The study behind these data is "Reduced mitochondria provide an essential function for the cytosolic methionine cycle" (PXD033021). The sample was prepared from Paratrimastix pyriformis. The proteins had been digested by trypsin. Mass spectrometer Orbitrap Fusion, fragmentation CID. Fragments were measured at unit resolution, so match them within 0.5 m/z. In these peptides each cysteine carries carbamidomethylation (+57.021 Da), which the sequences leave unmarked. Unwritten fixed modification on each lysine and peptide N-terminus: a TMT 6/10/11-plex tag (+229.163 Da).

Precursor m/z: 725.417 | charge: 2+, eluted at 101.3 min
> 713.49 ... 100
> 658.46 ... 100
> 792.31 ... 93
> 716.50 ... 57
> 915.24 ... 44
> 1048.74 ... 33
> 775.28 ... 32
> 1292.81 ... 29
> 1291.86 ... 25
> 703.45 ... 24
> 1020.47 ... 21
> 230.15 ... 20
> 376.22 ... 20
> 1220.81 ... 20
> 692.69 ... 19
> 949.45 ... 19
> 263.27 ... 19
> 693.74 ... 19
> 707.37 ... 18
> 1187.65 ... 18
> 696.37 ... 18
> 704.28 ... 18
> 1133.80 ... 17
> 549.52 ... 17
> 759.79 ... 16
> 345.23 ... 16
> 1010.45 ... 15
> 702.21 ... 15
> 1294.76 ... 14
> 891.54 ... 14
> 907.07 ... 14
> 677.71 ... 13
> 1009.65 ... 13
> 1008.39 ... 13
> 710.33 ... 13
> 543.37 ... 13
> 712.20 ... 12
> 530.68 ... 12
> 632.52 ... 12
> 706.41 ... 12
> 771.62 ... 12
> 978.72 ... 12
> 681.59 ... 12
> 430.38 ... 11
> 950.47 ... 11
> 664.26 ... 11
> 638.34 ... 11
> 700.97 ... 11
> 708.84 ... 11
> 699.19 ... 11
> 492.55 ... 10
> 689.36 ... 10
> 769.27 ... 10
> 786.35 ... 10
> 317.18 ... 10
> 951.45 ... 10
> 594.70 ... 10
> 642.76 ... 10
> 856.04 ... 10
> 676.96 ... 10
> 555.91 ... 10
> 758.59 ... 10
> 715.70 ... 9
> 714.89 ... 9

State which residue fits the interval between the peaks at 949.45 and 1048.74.
The peaks are 99.29 apart, matching valine (V) with residue mass 99.07.

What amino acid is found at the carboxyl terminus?
Arginine, written R.

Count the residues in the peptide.
10 residues.

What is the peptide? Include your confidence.
1) SILDQYVVQR: firm

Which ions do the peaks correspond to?
658.46 b(4) | 792.31 y(6) | 716.50 parent-H2O(2+) | 1048.74 b(7) | 1020.47 y(8) | 949.45 b(6) | 1133.80 y(9) | 543.37 b(3) | 430.38 b(2) | 950.47 b(6)+i | 664.26 y(5) | 786.35 b(5) | 317.18 b(1)

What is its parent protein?
SH3 domain-containing protein (PAPYR_10013, A0ABQ8U6Z3), residues 184 to 193.

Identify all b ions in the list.
b1, b2, b3, b4, b5, b6 and b7.